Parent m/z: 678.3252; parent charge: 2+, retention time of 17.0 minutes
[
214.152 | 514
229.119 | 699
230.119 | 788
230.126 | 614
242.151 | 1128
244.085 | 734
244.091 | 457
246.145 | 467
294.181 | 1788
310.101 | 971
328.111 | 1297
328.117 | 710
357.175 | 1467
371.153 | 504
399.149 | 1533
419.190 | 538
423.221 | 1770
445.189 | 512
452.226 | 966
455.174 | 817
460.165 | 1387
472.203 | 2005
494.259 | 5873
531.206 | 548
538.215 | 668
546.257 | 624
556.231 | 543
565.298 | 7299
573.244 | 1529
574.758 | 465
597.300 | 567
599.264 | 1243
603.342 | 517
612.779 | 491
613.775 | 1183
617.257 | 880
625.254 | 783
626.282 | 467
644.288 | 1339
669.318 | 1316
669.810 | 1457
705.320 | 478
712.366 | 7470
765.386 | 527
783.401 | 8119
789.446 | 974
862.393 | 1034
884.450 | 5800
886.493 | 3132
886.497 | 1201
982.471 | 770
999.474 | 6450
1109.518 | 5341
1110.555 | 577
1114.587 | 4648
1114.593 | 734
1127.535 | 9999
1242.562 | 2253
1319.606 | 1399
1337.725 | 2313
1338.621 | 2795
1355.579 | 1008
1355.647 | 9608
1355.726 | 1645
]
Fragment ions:
| m/z | ion |
|---|---|
| 294.181 | y2+ +FK |
| 423.221 | y3+ +E |
| 494.259 | y4+ +A |
| 565.298 | y5+ +A |
| 712.366 | y6+ +F |
| 783.401 | y7+ +A |
| 884.450 | y8+ +T |
| 999.474 | y9+ +D |
| 1127.535 | y10+ +Q |
| 1242.562 | y11+ +D |
| 229.119 | b2+ +LD |
| 357.175 | b3+ +Q |
| 472.203 | b4+ +D |
| 644.288 | b6+ +TA |
| 862.393 | b8+ +FA |
| 765.386 | y7-H2O+ |
| 1109.518 | y10-H2O+ |
| 612.779 | y11-H2O++ |
| 455.174 | b4-NH3+ |
| 626.282 | b6-H2O+ |
| 669.318 | parent-H2O++ |
| 669.810 | parent-NH3++ |
| 1355.647 | parent+ |
| 244.091 | internal-DQ |
| 419.190 | internal-FAAE |
| 460.165 | internal-DQDT |
Peptide call: LDQDTAFAAEFK (confidence 99%)
Elemental formula: C61H90N14O21
Calculated mass: 1354.6405 Da
Intensity explained: 67%
Bonds covered: 10 of 11
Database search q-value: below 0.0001
Organism: Akkermansia muciniphila
Precursor neutral mass: 1354.636 Da
Residues whose order the peaks leave open: F11-K12
Probable co-eluting peptide: QLPMPSVSGAQIK, charge 2, m/z 678.37; its peaks: b2+ 242.151, y6+ 603.342, y8+ 789.446, y9+ 886.497, y11+ 1114.593

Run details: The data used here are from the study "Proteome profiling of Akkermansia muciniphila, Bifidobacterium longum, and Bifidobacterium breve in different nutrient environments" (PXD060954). The sample was prepared from Akkermansia muciniphila ATCC BAA-835. Experimental condition: strain: ATCC BAA-835; treatment: monoculture; medium: BHI base medium; material: cell pellet; time: 24 h. Proteolysis: trypsin. Analysis was carried out on timsTOF Pro.